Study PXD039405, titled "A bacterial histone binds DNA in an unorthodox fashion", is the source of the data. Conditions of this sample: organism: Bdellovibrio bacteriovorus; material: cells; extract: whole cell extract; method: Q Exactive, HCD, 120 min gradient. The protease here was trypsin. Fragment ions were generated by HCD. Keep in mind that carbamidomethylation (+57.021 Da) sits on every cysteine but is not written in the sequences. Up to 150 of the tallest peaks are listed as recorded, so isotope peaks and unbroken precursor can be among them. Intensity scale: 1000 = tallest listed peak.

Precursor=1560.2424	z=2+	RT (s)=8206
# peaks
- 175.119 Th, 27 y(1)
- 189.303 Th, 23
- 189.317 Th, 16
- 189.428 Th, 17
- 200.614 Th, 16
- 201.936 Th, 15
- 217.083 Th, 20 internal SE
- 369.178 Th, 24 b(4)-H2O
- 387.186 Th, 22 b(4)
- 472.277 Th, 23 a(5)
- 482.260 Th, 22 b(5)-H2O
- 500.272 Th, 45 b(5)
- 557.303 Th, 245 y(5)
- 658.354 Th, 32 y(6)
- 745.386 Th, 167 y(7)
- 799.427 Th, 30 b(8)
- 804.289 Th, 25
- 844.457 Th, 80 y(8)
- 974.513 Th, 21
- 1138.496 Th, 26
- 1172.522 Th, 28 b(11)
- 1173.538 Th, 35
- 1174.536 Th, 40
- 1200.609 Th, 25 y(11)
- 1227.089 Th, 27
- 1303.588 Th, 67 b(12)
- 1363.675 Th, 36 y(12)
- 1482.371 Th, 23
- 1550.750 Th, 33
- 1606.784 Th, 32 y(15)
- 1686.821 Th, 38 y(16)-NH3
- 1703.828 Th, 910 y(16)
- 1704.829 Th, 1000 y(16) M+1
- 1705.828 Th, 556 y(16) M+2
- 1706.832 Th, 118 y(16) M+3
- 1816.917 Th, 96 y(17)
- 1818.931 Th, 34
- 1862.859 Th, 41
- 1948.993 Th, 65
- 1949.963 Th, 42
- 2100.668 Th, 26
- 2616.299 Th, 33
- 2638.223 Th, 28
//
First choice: GLSEILDADEEMIPGGEYNLEVSTPGLDR
Confidence: confident
PTMs: none
Elemental formula: C133H211N33O51S
Bond coverage: 14 of 28
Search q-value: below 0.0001
Protein: Ribosome maturation factor RimP (rimP, Q6MMS8)
Protein's organism: Bdellovibrio bacteriovorus
Observed mass: 3118.470 Da
Order taken from the database: G1-E4, L6-A8, D9-E11, G15-E17, N19-E21, P25-D28